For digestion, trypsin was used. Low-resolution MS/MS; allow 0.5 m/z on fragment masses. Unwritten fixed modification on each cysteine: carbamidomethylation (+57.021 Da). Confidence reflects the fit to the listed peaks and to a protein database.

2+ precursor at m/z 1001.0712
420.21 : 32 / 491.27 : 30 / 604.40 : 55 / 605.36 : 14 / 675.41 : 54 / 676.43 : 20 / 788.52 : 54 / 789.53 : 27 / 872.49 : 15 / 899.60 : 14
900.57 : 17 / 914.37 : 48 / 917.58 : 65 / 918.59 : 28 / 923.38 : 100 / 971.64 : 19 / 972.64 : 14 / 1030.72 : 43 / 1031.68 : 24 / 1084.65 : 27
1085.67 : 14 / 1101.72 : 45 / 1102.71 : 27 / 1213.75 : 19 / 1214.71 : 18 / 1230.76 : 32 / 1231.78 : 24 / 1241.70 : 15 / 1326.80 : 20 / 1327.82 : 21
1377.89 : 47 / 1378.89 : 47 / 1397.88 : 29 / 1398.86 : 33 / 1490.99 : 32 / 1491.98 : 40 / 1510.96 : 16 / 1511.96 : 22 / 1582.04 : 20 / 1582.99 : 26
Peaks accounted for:
y4: 420.21
y5 +A: 491.27
y6 +L: 604.40
y7 +A: 675.41
y8 +L: 788.52
y9 +E: 917.58
y10 +L: 1030.72
y11 +A: 1101.72
y12 +E: 1230.76
y13 +F: 1377.89
y14 +I: 1490.99
y18^2: 923.38
b9: 900.57
b10 +A: 971.64
b11 +L: 1084.65
b13 +EL: 1326.80
b14 +A: 1397.88
b15 +L: 1510.96
b16 +A: 1582.04
y9-H2O: 899.60
a9: 872.49
b12 or y12-NH3: 1213.75
y6 13C: 605.36
y7 13C: 676.43
y8 13C: 789.53
y9 13C: 918.59
y10 13C: 1031.68
b11 13C: 1085.67
y11 13C: 1102.71
y12 13C: 1231.78
y13 13C: 1378.89
Plausible peptides: {"GVPASVIFEALELALATATK": 0.99}
Modified residues: none
Cleavages seen: 12 of 19
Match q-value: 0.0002
Neutral mass: 2000.128 Da